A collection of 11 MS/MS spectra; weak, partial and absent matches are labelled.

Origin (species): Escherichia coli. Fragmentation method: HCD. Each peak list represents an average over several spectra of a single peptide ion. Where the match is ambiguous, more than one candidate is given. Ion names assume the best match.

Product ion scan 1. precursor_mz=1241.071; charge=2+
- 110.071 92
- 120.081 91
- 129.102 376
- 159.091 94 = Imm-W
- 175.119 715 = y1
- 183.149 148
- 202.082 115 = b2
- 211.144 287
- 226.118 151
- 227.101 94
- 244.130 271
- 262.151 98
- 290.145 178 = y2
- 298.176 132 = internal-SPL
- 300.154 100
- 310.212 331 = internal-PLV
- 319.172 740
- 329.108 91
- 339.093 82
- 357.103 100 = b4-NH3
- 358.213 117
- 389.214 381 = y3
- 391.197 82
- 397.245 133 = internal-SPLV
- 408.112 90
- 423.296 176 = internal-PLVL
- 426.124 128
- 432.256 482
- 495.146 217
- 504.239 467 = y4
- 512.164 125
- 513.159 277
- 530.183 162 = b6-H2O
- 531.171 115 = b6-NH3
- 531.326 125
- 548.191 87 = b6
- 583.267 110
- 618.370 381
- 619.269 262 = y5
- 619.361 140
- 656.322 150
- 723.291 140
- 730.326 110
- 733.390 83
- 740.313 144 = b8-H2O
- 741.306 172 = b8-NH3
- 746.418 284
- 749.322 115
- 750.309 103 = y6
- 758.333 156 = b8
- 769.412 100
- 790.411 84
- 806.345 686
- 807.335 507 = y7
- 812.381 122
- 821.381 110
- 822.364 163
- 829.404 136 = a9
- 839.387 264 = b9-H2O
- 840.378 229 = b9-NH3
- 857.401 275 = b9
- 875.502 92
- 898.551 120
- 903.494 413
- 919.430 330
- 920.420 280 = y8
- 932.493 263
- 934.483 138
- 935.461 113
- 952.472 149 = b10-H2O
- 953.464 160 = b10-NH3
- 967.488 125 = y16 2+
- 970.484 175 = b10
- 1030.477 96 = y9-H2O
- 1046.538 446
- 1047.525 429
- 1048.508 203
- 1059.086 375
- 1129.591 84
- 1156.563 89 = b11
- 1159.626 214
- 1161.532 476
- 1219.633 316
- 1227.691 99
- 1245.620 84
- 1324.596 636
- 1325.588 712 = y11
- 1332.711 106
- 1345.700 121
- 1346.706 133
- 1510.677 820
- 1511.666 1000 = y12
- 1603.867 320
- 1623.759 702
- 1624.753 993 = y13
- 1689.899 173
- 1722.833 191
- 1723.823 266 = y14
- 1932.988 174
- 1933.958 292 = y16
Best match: SNN(deam)GSSPLVLWYNQLGMN(deam)DVDR, probability 0.75 / SNN(deam)GSSPLVLWYN(deam)QLGMNDVDR, probability 0.15 / SN(deam)NGSSPLVLWYNQLGMN(deam)DVDR, probability 0.10
Taxon: Escherichia coli

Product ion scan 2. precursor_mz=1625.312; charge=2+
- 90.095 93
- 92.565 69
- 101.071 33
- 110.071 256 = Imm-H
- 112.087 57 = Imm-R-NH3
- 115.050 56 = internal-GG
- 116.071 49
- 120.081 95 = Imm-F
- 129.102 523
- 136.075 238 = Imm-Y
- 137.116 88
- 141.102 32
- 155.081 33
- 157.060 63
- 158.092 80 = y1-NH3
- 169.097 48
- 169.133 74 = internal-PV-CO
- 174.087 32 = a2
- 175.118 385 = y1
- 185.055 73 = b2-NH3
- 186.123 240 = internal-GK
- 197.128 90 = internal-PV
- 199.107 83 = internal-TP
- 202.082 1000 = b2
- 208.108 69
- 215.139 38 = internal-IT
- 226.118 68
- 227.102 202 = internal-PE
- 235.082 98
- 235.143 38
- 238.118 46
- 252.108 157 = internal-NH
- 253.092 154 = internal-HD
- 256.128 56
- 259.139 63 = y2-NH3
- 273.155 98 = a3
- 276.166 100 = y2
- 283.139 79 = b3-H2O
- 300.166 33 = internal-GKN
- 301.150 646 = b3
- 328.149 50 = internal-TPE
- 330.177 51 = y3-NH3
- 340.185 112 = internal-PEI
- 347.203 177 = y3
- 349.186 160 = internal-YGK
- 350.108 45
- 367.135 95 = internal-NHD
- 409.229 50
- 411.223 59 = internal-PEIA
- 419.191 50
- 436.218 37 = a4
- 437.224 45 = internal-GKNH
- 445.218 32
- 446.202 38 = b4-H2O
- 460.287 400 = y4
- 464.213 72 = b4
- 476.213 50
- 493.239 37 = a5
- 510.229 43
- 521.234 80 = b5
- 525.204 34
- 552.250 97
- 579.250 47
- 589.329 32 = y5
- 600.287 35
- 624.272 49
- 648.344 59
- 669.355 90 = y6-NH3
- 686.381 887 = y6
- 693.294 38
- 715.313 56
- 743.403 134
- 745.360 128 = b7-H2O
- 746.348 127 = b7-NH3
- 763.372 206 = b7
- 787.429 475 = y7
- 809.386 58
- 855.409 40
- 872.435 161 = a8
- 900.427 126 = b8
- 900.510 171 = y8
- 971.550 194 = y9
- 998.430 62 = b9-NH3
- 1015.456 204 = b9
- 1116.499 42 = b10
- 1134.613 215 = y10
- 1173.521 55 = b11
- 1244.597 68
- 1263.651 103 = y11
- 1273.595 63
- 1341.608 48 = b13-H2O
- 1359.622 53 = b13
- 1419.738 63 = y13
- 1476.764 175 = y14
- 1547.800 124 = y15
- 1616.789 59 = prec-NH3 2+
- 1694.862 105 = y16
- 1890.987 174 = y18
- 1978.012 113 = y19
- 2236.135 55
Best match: SNVYGKNHDTGVSPVFAGGVEYAITPEIATR, probability 0.99
Modifications: none; Matched intensity: 80%; Taxon: Escherichia coli; Order taken from the database: S1-N2, K6-N7, P14-V15, G19-V20

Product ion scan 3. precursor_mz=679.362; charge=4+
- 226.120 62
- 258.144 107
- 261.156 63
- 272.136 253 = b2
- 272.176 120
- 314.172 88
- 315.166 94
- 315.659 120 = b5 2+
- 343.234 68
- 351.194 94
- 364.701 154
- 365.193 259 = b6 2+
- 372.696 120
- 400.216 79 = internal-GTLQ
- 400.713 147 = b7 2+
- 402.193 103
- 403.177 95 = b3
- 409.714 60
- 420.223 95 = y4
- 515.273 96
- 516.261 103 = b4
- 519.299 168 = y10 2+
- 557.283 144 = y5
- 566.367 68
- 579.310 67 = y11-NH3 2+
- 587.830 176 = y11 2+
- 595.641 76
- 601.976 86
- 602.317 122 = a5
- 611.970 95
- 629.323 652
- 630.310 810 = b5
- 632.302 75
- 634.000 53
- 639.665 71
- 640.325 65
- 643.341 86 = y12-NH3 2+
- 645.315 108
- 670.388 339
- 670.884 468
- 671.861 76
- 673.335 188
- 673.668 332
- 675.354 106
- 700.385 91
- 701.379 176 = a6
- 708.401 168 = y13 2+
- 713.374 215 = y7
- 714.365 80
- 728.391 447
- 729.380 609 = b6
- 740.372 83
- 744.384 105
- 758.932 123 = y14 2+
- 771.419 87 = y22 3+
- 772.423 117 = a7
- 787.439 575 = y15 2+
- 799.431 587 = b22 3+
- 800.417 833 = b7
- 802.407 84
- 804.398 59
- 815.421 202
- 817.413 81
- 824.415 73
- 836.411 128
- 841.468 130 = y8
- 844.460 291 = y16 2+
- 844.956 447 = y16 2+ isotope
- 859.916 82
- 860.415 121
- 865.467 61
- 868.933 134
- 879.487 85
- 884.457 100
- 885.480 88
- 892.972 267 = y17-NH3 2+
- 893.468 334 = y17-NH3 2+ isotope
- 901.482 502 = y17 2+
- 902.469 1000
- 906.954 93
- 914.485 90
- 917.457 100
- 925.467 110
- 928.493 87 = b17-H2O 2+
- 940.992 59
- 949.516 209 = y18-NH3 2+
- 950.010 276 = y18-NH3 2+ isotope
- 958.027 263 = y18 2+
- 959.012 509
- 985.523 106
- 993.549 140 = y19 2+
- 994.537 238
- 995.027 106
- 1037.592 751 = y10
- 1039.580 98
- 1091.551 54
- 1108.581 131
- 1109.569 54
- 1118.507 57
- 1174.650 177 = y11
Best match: RN(deam)MINVALNNGTLQHPVKGVHTGSR, probability 0.75 / RNMIN(deam)VALNNGTLQHPVKGVHTGSR, probability 0.20
Taxon: Escherichia coli

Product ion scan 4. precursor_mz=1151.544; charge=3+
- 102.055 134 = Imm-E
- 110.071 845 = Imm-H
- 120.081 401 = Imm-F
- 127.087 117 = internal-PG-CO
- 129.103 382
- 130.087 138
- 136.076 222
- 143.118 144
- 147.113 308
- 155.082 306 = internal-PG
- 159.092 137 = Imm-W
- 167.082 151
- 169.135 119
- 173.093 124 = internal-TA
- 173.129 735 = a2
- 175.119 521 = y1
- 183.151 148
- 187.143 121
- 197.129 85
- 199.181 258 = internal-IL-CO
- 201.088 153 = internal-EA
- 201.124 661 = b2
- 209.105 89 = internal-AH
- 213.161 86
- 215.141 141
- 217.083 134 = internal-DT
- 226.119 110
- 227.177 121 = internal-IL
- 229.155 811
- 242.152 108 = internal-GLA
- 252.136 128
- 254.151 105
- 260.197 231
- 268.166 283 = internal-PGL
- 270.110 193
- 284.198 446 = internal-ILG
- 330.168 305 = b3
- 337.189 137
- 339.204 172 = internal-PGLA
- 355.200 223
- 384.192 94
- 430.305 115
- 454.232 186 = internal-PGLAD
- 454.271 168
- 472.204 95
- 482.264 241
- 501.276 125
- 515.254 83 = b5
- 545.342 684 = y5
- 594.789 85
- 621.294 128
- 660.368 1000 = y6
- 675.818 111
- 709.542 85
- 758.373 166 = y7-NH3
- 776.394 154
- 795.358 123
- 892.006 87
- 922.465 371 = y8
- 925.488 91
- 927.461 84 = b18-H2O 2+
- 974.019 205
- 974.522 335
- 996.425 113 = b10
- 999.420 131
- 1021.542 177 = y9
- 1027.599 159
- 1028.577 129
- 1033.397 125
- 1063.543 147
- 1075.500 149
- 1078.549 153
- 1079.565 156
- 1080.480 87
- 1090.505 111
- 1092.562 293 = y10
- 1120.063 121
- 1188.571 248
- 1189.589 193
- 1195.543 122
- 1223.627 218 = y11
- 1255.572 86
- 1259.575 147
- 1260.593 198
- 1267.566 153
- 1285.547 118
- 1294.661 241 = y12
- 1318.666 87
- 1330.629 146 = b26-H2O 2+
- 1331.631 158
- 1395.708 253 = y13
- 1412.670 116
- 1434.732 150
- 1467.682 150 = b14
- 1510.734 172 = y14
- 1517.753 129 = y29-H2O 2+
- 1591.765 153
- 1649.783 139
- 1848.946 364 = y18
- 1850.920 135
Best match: SLEANN(deam)GHDGTWIAHPGLADTAMAVFN(deam)DILGSR, probability 0.95
Modifications: deamidation on N6 and deamidation on N27; Matched intensity: 52%; Taxon: Escherichia coli; Order taken from the database: S1-L2, A4-N5, N6-G10, T11-A14, P16-A19, F26-N27, I29-S32

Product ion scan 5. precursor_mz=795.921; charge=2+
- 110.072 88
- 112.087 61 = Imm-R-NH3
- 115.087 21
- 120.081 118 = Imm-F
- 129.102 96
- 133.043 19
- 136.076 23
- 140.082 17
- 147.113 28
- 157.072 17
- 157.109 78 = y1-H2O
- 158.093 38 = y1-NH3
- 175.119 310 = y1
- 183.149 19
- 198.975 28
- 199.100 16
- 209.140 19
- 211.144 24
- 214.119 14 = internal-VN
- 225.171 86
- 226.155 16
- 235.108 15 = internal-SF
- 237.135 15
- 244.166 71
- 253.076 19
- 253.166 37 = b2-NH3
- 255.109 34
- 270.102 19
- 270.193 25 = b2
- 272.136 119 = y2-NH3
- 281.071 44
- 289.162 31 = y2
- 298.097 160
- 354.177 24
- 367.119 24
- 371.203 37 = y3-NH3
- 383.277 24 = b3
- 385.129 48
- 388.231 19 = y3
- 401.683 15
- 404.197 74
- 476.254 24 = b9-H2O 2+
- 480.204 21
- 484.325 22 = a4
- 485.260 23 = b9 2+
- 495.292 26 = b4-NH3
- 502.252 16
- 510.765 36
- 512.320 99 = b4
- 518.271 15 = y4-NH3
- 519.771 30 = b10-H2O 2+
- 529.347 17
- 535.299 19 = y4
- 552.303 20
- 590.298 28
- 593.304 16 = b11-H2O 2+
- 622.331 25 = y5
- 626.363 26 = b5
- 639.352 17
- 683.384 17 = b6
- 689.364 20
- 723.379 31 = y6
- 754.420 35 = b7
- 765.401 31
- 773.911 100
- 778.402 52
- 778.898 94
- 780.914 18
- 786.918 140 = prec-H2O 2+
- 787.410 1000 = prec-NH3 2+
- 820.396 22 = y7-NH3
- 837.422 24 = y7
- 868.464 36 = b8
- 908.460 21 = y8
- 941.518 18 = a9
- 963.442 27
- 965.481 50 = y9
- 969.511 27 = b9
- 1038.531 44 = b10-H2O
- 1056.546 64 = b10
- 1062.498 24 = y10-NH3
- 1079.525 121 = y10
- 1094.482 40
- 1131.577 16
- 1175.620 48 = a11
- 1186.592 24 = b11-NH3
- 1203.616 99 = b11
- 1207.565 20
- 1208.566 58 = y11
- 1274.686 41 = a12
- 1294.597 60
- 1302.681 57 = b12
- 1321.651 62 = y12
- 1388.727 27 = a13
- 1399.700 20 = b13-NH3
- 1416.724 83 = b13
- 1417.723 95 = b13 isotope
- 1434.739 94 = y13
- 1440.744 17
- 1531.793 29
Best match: RLLENGANTSFVNR, probability 0.99
Modifications: none; Matched intensity: 68%; Taxon: Escherichia coli; Order taken from the database: none

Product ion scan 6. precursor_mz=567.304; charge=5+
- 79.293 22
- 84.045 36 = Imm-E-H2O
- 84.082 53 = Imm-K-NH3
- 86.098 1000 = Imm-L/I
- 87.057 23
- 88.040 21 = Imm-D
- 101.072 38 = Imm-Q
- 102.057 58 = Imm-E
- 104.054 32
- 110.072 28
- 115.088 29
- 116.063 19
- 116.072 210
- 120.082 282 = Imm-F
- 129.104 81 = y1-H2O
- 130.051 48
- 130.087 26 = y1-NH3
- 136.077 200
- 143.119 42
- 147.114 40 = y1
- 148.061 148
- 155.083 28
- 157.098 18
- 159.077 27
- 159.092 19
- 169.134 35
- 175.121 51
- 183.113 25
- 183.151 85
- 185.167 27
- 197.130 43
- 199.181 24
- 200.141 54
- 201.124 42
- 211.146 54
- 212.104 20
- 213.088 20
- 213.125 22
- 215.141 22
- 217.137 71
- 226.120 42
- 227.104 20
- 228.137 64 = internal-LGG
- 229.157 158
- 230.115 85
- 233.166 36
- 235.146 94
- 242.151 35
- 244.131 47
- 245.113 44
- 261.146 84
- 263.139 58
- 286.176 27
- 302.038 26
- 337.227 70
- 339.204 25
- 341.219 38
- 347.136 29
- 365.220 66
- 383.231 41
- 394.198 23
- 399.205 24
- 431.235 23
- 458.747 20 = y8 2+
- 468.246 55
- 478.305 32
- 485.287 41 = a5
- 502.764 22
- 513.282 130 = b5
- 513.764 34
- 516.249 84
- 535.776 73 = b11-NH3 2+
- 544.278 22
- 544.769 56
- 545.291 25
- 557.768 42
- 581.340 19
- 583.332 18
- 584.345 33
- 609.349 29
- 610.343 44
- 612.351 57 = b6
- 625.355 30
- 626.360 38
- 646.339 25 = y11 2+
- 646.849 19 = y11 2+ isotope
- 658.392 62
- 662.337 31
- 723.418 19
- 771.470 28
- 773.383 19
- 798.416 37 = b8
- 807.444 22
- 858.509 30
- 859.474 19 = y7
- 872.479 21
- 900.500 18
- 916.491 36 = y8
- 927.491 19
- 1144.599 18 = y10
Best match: RLGGEVADAAFIIN(deam)LFDLGGEQRLEK, probability 0.90
Modifications: deamidation on N14; Matched intensity: 39%; Taxon: Escherichia coli; Order taken from the database: R1-E5, A7-D8, A9-L15, D17-L18, G20-E25

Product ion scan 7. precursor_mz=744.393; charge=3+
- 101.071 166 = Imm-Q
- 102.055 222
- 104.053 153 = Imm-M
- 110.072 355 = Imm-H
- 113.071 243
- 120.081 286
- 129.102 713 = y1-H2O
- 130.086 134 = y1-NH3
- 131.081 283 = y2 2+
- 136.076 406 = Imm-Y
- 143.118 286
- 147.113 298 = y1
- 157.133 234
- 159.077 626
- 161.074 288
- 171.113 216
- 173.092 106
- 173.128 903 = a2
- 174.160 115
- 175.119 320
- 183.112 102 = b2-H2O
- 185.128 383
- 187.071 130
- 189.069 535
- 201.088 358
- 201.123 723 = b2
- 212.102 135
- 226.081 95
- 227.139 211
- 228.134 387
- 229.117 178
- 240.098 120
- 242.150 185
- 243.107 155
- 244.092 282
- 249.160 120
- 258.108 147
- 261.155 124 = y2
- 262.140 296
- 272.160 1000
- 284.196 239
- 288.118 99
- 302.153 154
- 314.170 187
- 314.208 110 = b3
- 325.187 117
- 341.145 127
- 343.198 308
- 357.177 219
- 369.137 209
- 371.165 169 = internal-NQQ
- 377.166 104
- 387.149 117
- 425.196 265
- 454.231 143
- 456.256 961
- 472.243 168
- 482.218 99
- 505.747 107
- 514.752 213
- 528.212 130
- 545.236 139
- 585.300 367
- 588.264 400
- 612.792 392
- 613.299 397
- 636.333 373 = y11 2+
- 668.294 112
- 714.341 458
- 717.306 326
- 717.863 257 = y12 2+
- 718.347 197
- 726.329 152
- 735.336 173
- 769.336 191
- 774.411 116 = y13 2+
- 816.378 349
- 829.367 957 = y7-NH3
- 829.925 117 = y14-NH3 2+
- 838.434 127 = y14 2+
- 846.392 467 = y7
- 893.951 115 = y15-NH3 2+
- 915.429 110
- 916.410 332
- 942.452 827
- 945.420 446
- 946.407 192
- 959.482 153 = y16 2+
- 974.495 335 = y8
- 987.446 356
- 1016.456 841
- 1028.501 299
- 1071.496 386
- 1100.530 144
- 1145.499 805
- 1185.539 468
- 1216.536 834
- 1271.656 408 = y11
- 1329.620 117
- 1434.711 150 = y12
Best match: SLLNQQIYPSIKPGYHMNK, probability 0.99
Modifications: none; Matched intensity: 28%; Taxon: Escherichia coli; Order taken from the database: S1-L2, N4-Q5, P9-I11, P13-M17

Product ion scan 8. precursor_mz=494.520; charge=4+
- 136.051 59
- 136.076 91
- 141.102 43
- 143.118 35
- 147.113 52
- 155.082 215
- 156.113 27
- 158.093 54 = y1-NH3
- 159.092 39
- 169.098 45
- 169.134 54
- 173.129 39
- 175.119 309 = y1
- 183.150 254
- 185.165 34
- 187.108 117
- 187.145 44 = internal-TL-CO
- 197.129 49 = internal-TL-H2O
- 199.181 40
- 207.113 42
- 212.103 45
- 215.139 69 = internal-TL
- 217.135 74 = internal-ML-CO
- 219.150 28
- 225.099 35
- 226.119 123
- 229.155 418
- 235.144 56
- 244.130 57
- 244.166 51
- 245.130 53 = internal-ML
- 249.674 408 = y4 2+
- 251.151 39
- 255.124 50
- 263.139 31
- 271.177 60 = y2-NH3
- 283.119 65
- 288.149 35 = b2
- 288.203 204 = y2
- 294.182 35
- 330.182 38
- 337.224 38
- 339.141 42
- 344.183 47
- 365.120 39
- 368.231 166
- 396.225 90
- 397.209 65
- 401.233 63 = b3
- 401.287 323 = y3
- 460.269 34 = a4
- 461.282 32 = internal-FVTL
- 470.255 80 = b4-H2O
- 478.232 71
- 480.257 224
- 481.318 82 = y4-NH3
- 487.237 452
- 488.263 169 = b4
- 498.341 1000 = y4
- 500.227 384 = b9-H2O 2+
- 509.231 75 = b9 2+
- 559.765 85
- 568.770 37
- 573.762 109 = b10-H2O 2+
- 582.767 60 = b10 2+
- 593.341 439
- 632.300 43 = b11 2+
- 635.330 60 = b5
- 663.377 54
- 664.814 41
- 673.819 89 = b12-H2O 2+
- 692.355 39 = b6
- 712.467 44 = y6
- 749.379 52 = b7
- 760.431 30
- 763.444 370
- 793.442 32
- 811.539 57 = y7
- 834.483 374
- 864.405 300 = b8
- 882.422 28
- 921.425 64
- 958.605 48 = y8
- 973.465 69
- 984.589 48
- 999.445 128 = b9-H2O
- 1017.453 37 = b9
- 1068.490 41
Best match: RMLSFGGDH(ox)FVTLPLLR, probability 0.99
Modifications: oxidation on H9; Matched intensity: 47%; Taxon: Escherichia coli; Order taken from the database: R1-M2, T12-L13

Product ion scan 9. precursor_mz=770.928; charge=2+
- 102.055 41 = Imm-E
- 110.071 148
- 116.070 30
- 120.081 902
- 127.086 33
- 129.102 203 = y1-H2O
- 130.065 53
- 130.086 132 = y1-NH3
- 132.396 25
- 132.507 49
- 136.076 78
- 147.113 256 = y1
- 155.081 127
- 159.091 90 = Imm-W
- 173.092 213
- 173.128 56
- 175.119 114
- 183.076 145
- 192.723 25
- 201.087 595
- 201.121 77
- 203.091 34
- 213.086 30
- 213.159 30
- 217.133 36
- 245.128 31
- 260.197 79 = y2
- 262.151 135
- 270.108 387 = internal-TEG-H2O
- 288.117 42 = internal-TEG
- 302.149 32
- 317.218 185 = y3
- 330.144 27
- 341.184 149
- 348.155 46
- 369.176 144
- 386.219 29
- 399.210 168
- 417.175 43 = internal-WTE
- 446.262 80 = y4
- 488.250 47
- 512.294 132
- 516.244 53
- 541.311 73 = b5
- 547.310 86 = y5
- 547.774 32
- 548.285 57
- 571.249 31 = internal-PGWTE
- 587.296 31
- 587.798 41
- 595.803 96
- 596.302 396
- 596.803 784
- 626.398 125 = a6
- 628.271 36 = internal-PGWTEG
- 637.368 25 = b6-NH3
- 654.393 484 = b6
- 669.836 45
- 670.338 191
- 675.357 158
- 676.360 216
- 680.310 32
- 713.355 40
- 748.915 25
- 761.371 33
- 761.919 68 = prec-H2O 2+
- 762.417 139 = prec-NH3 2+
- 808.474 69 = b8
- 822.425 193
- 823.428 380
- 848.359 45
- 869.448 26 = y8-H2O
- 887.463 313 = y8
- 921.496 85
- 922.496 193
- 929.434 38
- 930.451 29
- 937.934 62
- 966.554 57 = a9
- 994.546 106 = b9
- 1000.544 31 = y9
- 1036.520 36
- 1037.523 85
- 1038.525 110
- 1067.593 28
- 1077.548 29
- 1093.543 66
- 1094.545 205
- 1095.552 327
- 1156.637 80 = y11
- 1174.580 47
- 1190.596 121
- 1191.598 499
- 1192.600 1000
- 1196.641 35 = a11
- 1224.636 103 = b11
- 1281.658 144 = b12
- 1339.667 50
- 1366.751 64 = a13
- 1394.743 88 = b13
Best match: RLDGVIPGWTEGLK, probability 0.99
Modifications: none; Matched intensity: 28%; Taxon: Escherichia coli; Order taken from the database: R1-D3, G4-V5, P7-G8

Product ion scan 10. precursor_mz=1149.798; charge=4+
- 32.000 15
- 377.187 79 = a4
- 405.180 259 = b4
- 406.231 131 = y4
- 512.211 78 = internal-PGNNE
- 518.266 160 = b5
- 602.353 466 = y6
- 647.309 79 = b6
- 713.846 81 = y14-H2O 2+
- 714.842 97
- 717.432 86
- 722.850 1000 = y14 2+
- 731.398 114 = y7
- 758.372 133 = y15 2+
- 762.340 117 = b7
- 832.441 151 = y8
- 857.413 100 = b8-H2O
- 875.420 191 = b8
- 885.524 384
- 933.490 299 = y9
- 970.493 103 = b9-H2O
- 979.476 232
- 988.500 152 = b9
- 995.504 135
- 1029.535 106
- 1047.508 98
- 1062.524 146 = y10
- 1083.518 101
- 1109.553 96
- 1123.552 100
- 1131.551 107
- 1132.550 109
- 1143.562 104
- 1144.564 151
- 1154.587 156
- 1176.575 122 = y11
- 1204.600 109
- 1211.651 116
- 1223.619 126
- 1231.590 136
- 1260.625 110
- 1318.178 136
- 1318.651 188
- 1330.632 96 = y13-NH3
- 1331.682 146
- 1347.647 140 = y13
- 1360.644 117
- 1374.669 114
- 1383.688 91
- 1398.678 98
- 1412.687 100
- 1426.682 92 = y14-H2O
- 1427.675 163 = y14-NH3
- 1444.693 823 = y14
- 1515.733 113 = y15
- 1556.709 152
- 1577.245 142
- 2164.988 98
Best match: SAM(ox)VLEDLIGQFLYGSKGDDNKNSGDAPAAAPGNNETTEPVGTTK, probability 0.90
Modifications: oxidation on M3; Matched intensity: 57%; Taxon: Escherichia coli; Order taken from the database: S1-V4, G10-A30, G33-N34, P40-V41, G42-K45

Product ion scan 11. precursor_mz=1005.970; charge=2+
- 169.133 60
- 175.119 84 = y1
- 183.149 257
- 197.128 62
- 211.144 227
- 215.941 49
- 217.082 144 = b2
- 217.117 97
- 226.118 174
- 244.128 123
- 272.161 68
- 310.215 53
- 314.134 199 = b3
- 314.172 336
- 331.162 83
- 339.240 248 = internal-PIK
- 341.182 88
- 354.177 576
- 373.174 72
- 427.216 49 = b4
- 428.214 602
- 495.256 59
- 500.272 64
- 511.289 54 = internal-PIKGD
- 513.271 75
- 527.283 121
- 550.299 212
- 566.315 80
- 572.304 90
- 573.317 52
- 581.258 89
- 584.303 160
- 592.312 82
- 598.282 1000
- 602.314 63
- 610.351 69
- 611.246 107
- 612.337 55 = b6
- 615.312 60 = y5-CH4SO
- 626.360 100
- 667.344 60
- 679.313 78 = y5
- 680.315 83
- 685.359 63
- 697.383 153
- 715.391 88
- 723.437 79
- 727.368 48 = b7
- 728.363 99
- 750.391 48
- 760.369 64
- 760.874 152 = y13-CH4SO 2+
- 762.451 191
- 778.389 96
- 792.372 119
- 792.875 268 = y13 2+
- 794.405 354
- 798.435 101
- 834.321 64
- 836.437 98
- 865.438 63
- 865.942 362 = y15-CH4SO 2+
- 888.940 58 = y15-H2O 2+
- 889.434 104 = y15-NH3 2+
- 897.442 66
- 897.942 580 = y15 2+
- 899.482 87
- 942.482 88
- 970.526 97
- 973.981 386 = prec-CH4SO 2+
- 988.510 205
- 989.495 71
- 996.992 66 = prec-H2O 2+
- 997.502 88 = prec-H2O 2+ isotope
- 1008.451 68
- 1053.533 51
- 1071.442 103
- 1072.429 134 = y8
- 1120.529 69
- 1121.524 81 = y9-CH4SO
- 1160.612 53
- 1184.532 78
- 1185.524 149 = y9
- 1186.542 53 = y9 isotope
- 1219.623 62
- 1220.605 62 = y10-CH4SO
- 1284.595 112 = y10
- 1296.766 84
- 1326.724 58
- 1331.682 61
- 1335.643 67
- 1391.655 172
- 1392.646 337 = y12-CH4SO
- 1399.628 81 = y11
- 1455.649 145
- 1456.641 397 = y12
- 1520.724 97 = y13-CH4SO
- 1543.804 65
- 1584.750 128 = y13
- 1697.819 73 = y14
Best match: SEPIKGDVLN(deam)YDEVM(ox)ER, probability 0.99
Modifications: deamidation on N10 and oxidation on M15; Matched intensity: 35%; Taxon: Escherichia coli; Order taken from the database: S1-E2, N10-D12, E13-E16